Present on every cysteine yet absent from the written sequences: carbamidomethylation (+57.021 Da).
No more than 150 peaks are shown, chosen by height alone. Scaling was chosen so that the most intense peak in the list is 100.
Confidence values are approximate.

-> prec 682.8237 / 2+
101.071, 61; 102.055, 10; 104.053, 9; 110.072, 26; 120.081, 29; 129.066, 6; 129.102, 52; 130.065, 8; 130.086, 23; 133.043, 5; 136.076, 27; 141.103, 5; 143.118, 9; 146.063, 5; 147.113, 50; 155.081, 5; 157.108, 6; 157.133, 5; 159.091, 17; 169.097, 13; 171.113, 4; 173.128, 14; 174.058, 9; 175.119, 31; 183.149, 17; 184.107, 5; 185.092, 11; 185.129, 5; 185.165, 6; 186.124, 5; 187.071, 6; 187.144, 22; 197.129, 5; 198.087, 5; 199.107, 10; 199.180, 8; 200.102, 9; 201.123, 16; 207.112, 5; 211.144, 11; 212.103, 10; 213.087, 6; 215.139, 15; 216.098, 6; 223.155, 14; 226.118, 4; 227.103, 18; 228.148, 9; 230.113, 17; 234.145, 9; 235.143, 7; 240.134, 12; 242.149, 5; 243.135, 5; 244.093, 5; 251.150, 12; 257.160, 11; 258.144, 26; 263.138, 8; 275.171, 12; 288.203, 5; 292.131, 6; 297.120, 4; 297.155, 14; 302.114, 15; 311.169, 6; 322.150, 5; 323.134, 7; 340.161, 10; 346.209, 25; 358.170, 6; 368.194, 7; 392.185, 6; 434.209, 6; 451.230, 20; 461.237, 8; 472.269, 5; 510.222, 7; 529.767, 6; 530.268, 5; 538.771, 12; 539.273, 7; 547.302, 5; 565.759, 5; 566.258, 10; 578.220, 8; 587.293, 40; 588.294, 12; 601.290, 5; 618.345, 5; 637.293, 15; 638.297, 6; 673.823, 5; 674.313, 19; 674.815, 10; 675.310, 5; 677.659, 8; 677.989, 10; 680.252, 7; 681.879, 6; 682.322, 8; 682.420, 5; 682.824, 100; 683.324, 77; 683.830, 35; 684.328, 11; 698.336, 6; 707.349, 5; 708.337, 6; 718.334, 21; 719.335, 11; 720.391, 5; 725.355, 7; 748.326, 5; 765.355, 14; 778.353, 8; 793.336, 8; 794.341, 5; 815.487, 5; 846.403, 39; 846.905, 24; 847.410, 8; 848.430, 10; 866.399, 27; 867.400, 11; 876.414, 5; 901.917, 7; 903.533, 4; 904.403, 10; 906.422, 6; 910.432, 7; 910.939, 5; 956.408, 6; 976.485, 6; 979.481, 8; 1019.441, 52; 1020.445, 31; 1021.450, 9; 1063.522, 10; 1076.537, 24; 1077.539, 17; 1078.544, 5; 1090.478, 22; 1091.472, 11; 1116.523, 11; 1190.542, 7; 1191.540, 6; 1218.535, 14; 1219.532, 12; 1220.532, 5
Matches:
* RAPFDMWDAQK | confident, 99%
Mods: none; Monoisotopic mass: 1363.6343 Da; Error: -1.1 ppm; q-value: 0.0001; From protein: Heat shock protein 90 (GL50803_0098054, A0A644F9H9); Measured neutral mass: 1363.633 Da
Identified fragments: {"101.071": "immonium Q", "104.053": "immonium M", "120.081": "immonium F", "129.102": "y1-18", "130.086": "y1-17", "147.113": "y1", "159.091": "immonium W", "228.148": "b2", "257.160": "y2-18", "258.144": "y2-17", "275.171": "y2", "346.209": "y3", "461.237": "y4", "472.269": "b4", "510.222": "b8^2", "587.293": "b5", "588.294": "b5 isotope", "673.823": "prec-18^2", "674.313": "prec-17^2", "674.815": "prec-17^2 isotope", "682.824": "prec^2", "683.324": "prec^2 isotope", "683.830": "prec^2 2nd isotope", "684.328": "prec^2 3rd isotope", "718.334": "b6", "719.335": "b6 isotope", "778.353": "y6", "1019.441": "b8", "1020.445": "b8 isotope", "1021.450": "b8 2nd isotope", "1090.478": "b9", "1091.472": "b9 isotope", "1190.542": "a10", "1191.540": "a10 isotope", "1218.535": "b10", "1219.532": "b10 isotope", "1220.532": "b10 2nd isotope"}

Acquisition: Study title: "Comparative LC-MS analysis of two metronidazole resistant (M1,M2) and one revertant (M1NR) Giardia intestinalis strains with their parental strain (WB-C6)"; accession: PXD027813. The analysed material came from Giardia lamblia ATCC 50803. Recorded for this sample: material: trophozoite cells; medium: TYI-S-33; strain: WB-C6; genotype: parental, metronidazole sensitive. Digest: trypsin. Spectra were recorded on Q Exactive Plus using HCD fragmentation.